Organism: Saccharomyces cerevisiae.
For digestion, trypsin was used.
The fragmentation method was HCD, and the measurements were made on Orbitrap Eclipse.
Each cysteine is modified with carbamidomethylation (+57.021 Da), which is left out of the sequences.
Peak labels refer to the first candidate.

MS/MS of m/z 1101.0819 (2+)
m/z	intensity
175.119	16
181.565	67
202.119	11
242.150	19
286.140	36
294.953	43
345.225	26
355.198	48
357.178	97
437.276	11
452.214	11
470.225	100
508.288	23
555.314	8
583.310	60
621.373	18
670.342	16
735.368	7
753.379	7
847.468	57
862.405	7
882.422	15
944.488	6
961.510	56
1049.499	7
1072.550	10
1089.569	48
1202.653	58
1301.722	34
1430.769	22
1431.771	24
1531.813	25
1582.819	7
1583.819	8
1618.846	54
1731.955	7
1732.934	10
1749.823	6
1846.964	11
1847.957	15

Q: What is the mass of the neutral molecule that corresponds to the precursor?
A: 2200.149 Da; that is (m/z − 1.00728) times 2.

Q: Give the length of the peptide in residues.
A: Length: 19 residues.

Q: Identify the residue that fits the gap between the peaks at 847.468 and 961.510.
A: The residue mass of asparagine (N) is 114.043, which matches the gap of 114.042.

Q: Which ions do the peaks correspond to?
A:
y(1) +R	175.119
y(3) +GL	345.225
y(4) +Y	508.288
y(5) +L	621.373
y(7) +PE	847.468
y(8) +N	961.510
y(9) +Q	1089.569
y(10) +L	1202.653
y(11) +V	1301.722
y(12) +E	1430.769
y(13) +T	1531.813
y(14) +S	1618.846
y(16) +DI	1846.964
b(3) +[+42.0106]-AAK[+42.0106]	355.198
b(4) +D	470.225
b(5) +I	583.310
b(6) +S	670.342
y(8)-NH3	944.488
y(9)-NH3	1072.550
b(4)-H2O	452.214
b(7)-H2O	753.379
b(8)-H2O	882.422
a(5)	555.314
internal AK[+42.0106]	242.150
internal K[+42.0106]D	286.140
internal AK[+42.0106]D	357.178
y(12) M+1	1431.771
y(16) M+1	1847.957

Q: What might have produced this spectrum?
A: [+42.0106]-AAK[+42.0106]DISTEVLQNPELYGLR 0.99

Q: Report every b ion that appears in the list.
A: b3, b4, b5 and b6.